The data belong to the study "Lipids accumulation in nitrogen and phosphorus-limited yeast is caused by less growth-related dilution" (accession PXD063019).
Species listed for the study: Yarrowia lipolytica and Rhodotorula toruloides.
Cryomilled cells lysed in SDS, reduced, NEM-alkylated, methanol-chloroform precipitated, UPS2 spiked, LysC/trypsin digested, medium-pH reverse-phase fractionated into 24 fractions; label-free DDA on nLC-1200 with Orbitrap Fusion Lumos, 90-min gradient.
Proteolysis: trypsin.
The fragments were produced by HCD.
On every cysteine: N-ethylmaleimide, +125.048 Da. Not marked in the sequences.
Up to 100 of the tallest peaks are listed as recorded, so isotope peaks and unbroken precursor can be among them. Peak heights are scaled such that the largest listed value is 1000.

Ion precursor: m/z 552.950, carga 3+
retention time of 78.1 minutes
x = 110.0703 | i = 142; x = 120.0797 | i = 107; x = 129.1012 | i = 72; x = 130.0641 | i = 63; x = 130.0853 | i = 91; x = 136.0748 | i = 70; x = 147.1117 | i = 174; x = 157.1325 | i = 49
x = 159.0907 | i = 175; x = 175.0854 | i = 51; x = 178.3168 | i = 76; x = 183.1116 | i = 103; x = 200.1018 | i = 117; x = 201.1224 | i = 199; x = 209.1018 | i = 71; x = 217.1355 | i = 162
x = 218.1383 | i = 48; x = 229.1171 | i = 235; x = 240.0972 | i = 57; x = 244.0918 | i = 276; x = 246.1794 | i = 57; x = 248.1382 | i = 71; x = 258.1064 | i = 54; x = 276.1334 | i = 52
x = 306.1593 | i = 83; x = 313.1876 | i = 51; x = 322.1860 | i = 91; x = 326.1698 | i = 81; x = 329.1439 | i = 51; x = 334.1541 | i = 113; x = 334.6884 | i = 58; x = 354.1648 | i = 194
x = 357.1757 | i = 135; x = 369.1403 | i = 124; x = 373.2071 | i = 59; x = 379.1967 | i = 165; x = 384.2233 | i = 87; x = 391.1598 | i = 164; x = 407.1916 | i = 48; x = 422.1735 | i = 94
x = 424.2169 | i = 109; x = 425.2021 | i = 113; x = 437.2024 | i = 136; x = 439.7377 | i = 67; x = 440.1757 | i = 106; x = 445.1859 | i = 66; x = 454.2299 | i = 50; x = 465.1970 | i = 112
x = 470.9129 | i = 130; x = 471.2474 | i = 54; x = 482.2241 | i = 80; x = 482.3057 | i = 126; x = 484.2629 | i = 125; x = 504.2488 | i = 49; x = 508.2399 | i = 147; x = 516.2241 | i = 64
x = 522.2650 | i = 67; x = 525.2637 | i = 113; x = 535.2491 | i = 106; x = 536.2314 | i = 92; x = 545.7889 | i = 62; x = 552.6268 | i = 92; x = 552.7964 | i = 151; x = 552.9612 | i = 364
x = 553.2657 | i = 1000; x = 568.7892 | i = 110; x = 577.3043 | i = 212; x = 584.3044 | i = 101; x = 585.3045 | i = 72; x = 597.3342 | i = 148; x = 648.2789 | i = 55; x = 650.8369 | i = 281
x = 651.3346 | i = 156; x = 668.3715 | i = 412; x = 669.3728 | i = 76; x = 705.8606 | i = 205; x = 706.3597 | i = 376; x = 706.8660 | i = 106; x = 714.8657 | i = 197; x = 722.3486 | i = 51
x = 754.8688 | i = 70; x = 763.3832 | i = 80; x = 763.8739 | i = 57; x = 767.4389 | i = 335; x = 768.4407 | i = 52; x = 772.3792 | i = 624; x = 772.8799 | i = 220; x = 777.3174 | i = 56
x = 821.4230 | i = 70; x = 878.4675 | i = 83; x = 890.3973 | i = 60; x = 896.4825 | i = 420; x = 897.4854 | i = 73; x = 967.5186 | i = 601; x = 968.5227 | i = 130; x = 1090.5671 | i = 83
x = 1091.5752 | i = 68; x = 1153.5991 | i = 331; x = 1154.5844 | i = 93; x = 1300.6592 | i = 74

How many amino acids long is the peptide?
14 amino acid residues.

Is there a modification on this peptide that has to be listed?
No reportable modification.

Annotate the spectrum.
147.1117 → y1+ +K
246.1794 → y2+ +V
482.3057 → y4+ +HV
597.3342 → y5+ +D
668.3715 → y6+ +A
334.6884 → y6++
767.4389 → y7+ +V
384.2233 → y7++
896.4825 → y8+ +E
967.5186 → y9+ +A
484.2629 → y9++
1153.5991 → y10+ +W
577.3043 → y10++
1300.6592 → y11+ +F
650.8369 → y11++
714.8657 → y12++ +Q
772.3792 → y13++ +D
229.1171 → b2+ +ID
357.1757 → b3+ +Q
504.2488 → b4+ +F
890.3973 → b7+ +WAE
129.1012 → y1-H2O+
130.0853 → y1-NH3+
878.4675 → y8-H2O+
439.7377 → y8-H2O++
568.7892 → y10-NH3++
705.8606 → y12-H2O++
201.1224 → a2+
244.0918 → internal DQ
248.1382 → internal QF-CO
276.1334 → internal QF
306.1593 → internal FW-CO
334.1541 → internal FW
391.1598 → internal DQF
110.0703 → immonium H
120.0797 → immonium F
159.0907 → immonium W
651.3346 → y11++ M+1
669.3728 → y6+ M+1
768.4407 → y7+ M+1
772.8799 → y13++ M+1
897.4854 → y8+ M+1
968.5227 → y9+ M+1

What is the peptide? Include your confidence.
IDQFWAEVADHVVK, very strong

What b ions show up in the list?
b2, b3, b4 and b7.

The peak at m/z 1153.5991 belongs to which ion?
Identity of m/z 1153.5991: y10+ - the last 10 residues (WAEVADHVVK), charge 1+.

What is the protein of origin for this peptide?
26S proteasome regulatory subunit RPN2 (FGENESH: predicted gene_3.233, A0A0K3CFE6, Rhodotorula toruloides), residues 31 to 44 (shared; other genes: 2).